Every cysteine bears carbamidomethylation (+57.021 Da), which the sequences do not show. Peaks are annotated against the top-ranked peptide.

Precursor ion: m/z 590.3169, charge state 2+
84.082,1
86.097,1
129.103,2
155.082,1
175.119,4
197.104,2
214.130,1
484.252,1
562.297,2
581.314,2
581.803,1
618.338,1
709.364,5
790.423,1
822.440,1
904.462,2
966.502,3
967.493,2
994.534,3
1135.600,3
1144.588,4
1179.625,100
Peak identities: {"175.119": "y1", "562.297": "y5", "709.364": "y6", "822.440": "y7", "966.502": "y9", "214.130": "b2", "618.338": "b6", "790.423": "b8", "904.462": "b9", "197.104": "b2-NH3", "581.314": "precursor-H2O²⁺", "581.803": "precursor-NH3²⁺", "1179.625": "precursor", "86.097": "imm(L/I)"}
Putative peptide: GRGSIFTANTR (confidence 99%)
Mods: none | Theoretical neutral mass: 1178.6156 Da | Matched intensity: 89% | Backbone bonds with an ion: 7 of 10 | Species: Verticillium dahliae | Measured neutral mass: 1178.619 Da | Residues whose order the peaks leave open: G1-R2, G3-S4, T7-A8

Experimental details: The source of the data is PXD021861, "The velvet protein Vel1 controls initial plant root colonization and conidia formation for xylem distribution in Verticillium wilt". Species: Verticillium dahliae JR2. Sample conditions: strain: JR2; material: mycelium; medium: potato dextrose medium; time: 72 h growth; extract: GFP-Trap affinity pull-down. For digestion, trypsin was used. What were the spectra measured on? Q Exactive HF. Fragment m/z values are singly charged equivalents where a charge could be assigned, and as recorded otherwise.